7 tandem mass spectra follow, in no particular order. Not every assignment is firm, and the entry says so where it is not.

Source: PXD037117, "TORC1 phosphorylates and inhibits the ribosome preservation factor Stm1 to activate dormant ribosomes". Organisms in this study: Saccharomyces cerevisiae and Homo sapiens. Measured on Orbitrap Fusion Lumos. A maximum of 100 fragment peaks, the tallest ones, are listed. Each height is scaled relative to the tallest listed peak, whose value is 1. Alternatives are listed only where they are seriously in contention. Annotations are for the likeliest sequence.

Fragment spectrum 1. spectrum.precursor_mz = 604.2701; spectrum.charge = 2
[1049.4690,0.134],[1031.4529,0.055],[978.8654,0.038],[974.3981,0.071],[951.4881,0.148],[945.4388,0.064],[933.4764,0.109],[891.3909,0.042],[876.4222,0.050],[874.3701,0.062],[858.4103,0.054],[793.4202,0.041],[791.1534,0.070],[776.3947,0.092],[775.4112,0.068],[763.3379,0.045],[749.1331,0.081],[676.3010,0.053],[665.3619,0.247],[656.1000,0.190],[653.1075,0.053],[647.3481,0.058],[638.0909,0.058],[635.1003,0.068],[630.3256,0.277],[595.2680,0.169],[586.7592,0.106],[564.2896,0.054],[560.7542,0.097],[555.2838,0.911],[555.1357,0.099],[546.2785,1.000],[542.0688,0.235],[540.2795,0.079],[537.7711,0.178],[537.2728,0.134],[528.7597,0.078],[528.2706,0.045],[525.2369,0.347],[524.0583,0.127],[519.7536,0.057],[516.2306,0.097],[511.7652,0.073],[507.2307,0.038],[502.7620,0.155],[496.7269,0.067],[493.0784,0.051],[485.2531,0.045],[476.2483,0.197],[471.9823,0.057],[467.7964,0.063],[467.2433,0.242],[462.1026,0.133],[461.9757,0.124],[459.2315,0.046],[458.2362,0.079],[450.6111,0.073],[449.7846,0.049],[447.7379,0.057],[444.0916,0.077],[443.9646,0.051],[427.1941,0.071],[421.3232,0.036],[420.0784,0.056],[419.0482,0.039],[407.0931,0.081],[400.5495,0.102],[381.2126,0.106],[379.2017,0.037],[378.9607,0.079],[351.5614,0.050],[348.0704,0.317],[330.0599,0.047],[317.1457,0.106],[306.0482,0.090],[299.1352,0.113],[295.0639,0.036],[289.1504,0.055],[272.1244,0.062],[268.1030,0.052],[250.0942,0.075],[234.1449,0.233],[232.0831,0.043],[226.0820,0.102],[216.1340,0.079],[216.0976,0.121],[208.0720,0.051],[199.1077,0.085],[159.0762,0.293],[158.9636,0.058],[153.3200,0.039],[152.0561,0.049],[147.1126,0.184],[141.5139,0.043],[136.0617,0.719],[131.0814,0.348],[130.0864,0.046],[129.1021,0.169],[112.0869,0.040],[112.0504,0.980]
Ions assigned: 147.1126 -> y1 +K | 234.1449 -> y2 +S | 381.2126 -> y3 +F | 676.3010 -> y5 +S[+79.9663]K | 763.3379 -> y6 +S | 891.3909 -> y7 +Q | 496.7269 -> y8^2+ +T | 1049.4690 -> y9 +G | 525.2369 -> y9^2+ | 560.7542 -> y10^2+ +A | 159.0762 -> b2 +SA | 216.0976 -> b3 +G | 317.1457 -> b4 +T | 974.3981 -> b9 | 129.1021 -> y1-18 | 130.0864 -> y1-17 | 216.1340 -> y2-18 | 665.3619 -> y6-98 | 793.4202 -> y7-98 | 874.3701 -> y7-17 | 447.7379 -> y8-98^2+ | 951.4881 -> y9-98 | 1031.4529 -> y9-18 | 476.2483 -> y9-98^2+ | 516.2306 -> y9-18^2+ | 511.7652 -> y10-98^2+ | 299.1352 -> b4-18 | 427.1941 -> b5-18 | 876.4222 -> b9-98 | 131.0814 -> a2 | 289.1504 -> a4 | 555.2838 -> precursor-98^2+ | 595.2680 -> precursor-18^2+
Candidates, best first: {"SAGTQSS[+79.9663]KFSK": "fair, 80%", "SAGTQS[+79.9663]SKFSK": "speculative, 15%"}
Same sequence; the site is what is uncertain.

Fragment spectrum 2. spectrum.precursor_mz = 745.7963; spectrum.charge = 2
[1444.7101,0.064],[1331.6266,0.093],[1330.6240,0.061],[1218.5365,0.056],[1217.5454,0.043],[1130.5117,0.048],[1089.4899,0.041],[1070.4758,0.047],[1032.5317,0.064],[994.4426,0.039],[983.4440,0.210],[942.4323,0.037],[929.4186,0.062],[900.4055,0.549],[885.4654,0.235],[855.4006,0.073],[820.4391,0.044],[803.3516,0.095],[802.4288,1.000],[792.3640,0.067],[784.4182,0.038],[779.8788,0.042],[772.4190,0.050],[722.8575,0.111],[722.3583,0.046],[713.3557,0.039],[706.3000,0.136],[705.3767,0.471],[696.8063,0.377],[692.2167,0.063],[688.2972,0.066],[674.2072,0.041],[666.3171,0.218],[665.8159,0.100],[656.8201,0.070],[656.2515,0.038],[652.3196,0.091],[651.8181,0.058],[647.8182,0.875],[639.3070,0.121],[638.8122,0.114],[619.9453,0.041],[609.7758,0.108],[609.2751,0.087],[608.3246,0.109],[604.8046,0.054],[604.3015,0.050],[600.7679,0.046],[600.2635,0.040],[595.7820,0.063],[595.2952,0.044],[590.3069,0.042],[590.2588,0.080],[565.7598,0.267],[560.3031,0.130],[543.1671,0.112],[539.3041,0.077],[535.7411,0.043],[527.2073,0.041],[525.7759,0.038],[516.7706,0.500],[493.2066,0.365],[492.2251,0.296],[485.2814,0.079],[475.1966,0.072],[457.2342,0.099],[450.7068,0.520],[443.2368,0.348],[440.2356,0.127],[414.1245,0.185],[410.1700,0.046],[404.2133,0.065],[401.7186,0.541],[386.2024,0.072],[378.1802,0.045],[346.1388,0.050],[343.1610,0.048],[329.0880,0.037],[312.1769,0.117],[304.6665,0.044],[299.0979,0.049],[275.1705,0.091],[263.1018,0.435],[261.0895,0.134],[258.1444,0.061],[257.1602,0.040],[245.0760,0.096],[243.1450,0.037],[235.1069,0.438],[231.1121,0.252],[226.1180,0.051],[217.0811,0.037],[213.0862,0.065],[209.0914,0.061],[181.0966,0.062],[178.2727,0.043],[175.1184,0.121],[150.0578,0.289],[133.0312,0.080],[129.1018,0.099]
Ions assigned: 175.1184 -> y1 +R | 312.1769 -> y2 +H | 440.2356 -> y3 +Q | 539.3041 -> y4 +V | 706.3000 -> y5 +S[+79.9663] | 803.3516 -> y6 +P | 900.4055 -> y7 +P | 450.7068 -> y7^2+ | 263.1018 -> b2 +DF | 410.1700 -> b3 +F | 608.3246 -> y5-98 | 304.6665 -> y5-98^2+ | 705.3767 -> y6-98 | 802.4288 -> y7-98 | 401.7186 -> y7-98^2+ | 983.4440 -> y8-98 | 492.2251 -> y8-98^2+ | 1130.5117 -> y9-98 | 565.7598 -> y9-98^2+ | 493.2066 -> b4-98 | 590.2588 -> b5-98 | 235.1069 -> a2 | 696.8063 -> precursor-98^2+ | 329.0880 -> int. FT[+79.9663]
Candidates, best first: {"DFFT[+79.9663]PPS[+79.9663]VQHR": "firm, 99%"}
Mods: phosphorylation on T4 and phosphorylation on S7
Mass error: -0.8 ppm
Cleavages seen: 9 of 10

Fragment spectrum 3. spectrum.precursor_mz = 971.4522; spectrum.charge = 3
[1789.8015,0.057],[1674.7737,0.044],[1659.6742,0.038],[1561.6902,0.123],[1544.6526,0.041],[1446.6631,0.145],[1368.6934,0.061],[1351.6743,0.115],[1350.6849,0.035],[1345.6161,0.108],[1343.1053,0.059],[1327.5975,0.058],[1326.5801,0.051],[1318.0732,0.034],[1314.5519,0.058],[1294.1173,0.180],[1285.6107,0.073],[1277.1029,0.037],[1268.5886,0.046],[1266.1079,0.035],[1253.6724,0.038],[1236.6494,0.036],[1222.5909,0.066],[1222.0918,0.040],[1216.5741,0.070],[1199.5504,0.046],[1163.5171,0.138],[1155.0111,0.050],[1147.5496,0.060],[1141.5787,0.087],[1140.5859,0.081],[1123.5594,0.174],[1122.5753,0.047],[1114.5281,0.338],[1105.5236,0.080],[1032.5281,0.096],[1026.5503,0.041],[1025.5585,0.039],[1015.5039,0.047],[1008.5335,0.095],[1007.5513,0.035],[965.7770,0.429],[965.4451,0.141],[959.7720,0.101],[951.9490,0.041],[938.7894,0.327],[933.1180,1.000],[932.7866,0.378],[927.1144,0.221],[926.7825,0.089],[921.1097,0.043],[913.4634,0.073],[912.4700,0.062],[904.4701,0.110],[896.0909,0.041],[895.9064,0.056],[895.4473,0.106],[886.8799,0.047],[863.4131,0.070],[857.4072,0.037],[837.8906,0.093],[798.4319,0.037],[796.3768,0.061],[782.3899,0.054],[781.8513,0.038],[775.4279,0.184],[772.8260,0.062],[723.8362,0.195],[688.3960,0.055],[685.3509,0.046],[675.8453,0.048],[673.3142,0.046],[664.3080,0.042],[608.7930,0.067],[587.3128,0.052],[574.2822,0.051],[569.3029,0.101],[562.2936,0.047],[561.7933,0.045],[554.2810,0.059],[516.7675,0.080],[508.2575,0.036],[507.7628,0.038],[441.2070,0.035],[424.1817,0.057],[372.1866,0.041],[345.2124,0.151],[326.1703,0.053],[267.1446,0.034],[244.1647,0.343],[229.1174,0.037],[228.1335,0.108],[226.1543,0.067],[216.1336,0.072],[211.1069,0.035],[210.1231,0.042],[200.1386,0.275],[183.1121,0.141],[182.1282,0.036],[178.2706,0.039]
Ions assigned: 244.1647 -> y2 +PK | 345.2124 -> y3 +T | 688.3960 -> y6 +TNK | 775.4279 -> y7 +S | 904.4701 -> y8 +E | 1032.5281 -> y9 +Q | 516.7675 -> y9^2+ | 1147.5496 -> y10 +D | 574.2822 -> y10^2+ | 1314.5519 -> y11 +S[+79.9663] | 1544.6526 -> y13 +TE | 772.8260 -> y13^2+ | 1659.6742 -> y14 +D | 886.8799 -> y15^2+ +L | 1343.1053 -> y24^2+ | 228.1335 -> b2 +QV | 372.1866 -> b4 +GS | 587.3128 -> b6 +SK | 912.4700 -> b9 +PEV | 1025.5585 -> b10 +I | 1140.5859 -> b11 +D | 1253.6724 -> b12 +L | 1368.6934 -> b13 +D | 226.1543 -> y2-18 | 1015.5039 -> y9-17 | 507.7628 -> y9-18^2+ | 508.2575 -> y9-17^2+ | 1216.5741 -> y11-98 | 608.7930 -> y11-98^2+ | 1345.6161 -> y12-98 | 673.3142 -> y12-98^2+ | 1446.6631 -> y13-98 | 723.8362 -> y13-98^2+ | 1561.6902 -> y14-98 | 1674.7737 -> y15-98 | 837.8906 -> y15-98^2+ | 1789.8015 -> y16-98 | 951.9490 -> y17-98^2+ | 1222.0918 -> y22-98^2+ | 1294.1173 -> y24-98^2+ | 210.1231 -> b2-18 | 211.1069 -> b2-17 | 267.1446 -> b3-18 | 441.2070 -> b5-18 | 569.3029 -> b6-18 | 796.3768 -> b8-17 | 895.4473 -> b9-17 | 1007.5513 -> b10-18 | 1008.5335 -> b10-17 | 1122.5753 -> b11-18 | 1123.5594 -> b11-17 | 561.7933 -> b11-18^2+ | 1236.6494 -> b12-17 | 1350.6849 -> b13-18 | 1351.6743 -> b13-17 | 675.8453 -> b13-18^2+ | 1326.5801 -> b24-17^2+ | 200.1386 -> a2 | 938.7894 -> precursor-98^3+ | 965.4451 -> precursor-18^3+ | 965.7770 -> precursor-17^3+ | 216.1336 -> int. SK | 229.1174 -> int. EV | 326.1703 -> int. PEV | 554.2810 -> int. PEVID | 562.2936 -> b11-18^2+ iso1 | 1026.5503 -> b10 iso1 | 1141.5787 -> b11 iso1 | 1222.5909 -> y22-98^2+ iso1
Candidates, best first: {"QVGSSKPEVIDLDTES[+79.9663]DQESTNKTPK": "firm, 99%"}
Mods: phosphorylation on S16
Mass error: +0.4 ppm
Cleavages seen: 16 of 25

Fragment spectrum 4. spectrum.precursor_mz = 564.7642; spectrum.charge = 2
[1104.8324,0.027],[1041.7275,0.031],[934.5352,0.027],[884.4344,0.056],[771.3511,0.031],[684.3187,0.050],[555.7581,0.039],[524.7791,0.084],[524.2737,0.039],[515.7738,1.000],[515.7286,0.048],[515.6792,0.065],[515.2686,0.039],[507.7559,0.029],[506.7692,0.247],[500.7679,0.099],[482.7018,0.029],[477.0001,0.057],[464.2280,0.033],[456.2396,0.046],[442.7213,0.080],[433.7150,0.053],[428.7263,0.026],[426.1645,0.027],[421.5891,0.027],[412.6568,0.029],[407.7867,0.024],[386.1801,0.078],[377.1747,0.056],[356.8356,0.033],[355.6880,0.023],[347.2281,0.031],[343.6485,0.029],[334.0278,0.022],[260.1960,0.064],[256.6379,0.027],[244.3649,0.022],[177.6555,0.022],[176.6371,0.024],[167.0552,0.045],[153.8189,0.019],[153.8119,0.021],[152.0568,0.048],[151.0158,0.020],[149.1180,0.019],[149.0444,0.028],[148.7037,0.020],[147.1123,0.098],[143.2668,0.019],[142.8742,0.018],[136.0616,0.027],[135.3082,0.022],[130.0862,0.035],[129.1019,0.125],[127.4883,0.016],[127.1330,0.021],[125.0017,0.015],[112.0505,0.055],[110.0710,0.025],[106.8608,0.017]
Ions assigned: no assignments
Candidates, best first: unassigned

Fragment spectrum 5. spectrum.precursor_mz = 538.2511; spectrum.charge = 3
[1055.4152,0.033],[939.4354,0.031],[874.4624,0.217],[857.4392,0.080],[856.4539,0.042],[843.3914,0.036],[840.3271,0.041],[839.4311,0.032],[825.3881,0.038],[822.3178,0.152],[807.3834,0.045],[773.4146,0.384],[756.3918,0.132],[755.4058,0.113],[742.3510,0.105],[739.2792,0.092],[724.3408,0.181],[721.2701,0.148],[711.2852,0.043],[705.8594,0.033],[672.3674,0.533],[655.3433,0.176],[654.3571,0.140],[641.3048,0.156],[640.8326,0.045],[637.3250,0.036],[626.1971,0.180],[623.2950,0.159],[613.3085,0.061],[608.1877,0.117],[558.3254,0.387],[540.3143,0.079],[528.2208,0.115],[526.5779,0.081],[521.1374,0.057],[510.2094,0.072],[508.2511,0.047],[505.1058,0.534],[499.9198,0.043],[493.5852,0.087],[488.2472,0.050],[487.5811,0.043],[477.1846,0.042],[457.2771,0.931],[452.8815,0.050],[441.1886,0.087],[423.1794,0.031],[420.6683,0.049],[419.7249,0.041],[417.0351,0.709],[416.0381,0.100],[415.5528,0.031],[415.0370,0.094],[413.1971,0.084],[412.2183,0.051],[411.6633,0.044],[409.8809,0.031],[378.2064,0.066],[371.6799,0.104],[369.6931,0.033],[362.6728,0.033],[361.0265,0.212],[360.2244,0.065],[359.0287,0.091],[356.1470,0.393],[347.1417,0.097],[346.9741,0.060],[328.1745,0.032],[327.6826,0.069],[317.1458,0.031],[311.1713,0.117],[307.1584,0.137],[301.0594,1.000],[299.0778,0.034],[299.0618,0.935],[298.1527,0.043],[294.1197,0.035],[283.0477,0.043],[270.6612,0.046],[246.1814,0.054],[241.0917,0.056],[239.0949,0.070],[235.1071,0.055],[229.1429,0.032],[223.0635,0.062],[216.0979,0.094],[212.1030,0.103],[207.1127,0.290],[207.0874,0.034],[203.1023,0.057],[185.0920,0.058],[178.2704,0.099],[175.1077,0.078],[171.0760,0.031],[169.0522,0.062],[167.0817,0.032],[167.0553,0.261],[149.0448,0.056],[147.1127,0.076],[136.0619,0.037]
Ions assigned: 147.1127 -> y1 +K | 246.1814 -> y2 +V | 360.2244 -> y3 +N | 457.2771 -> y4 +P | 229.1429 -> y4^2+ | 558.3254 -> y5 +T | 672.3674 -> y6 +N | 773.4146 -> y7 +T | 874.4624 -> y8 +T | 235.1071 -> b2 +SF | 626.1971 -> b5 +S[+79.9663]HS | 739.2792 -> b6 +I | 840.3271 -> b7 +T | 420.6683 -> b7^2+ | 1055.4152 -> b9 +TN | 540.3143 -> y5-18 | 270.6612 -> y5-18^2+ | 654.3571 -> y6-18 | 655.3433 -> y6-17 | 327.6826 -> y6-18^2+ | 328.1745 -> y6-17^2+ | 755.4058 -> y7-18 | 756.3918 -> y7-17 | 378.2064 -> y7-18^2+ | 856.4539 -> y8-18 | 857.4392 -> y8-17 | 640.8326 -> y12-98^2+ | 441.1886 -> b4-98 | 608.1877 -> b5-18 | 641.3048 -> b6-98 | 721.2701 -> b6-18 | 742.3510 -> b7-98 | 822.3178 -> b7-18 | 371.6799 -> b7-98^2+ | 411.6633 -> b7-18^2+ | 843.3914 -> b8-98 | 207.1127 -> a2 | 711.2852 -> a6 | 175.1077 -> int. TT-28 | 185.0920 -> int. TT-18 | 203.1023 -> int. TT | 212.1030 -> int. PN | 216.0979 -> int. TN | 311.1713 -> int. PNV | 317.1458 -> int. TTN | 412.2183 -> int. TPNV
Candidates, best first: {"SFS[+79.9663]HSITTNTPNVK": "good, 95%"}
Mods: phosphorylation on S3
Mass error: +1.3 ppm
Cleavages seen: 10 of 13

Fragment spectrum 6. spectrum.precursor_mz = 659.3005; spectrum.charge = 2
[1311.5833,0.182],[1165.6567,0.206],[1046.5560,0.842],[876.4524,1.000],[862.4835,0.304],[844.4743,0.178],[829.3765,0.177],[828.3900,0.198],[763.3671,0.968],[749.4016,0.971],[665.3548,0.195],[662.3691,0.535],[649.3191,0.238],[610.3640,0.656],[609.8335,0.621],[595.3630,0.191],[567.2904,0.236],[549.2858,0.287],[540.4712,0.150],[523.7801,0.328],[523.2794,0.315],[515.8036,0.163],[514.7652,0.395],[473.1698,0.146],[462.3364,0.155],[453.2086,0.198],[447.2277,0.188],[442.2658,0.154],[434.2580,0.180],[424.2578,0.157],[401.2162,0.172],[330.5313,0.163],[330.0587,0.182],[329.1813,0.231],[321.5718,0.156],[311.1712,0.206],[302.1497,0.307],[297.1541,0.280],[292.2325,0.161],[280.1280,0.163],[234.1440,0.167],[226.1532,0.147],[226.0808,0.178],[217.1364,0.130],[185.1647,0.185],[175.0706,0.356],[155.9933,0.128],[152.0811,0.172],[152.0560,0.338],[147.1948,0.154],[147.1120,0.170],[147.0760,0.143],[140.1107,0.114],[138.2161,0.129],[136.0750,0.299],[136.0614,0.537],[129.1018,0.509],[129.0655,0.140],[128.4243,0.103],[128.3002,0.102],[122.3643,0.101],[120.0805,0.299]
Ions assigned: 147.1120 -> y1 +K | 234.1440 -> y2 +S | 434.2580 -> y4 +SL | 549.2858 -> y5 +D | 662.3691 -> y6 +L | 749.4016 -> y7 +S | 862.4835 -> y8 +L | 175.0706 -> b2 +SS | 129.1018 -> y1-18 | 844.4743 -> y8-18 | 523.2794 -> y10-98^2+ | 147.0760 -> a2 | 523.7801 -> y10-98^2+ iso1
Candidates, best first: {"SSS[+79.9663]NLSLDSLSK": "good, 95%"}
Mods: phosphorylation on S3
Mass error: +0.3 ppm
Cleavages seen: 8 of 11

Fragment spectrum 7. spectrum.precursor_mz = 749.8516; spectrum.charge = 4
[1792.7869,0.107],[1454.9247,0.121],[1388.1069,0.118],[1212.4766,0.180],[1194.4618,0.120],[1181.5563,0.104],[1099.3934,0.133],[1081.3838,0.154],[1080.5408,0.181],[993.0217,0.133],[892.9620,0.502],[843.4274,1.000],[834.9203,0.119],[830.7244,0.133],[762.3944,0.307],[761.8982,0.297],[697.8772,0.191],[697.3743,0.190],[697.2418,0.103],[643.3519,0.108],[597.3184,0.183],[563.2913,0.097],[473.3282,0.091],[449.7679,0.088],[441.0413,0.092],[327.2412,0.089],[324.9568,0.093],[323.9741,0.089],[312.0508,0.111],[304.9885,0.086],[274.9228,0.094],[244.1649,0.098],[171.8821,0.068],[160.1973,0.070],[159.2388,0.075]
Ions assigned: no assignments
Candidates, best first: no reliable match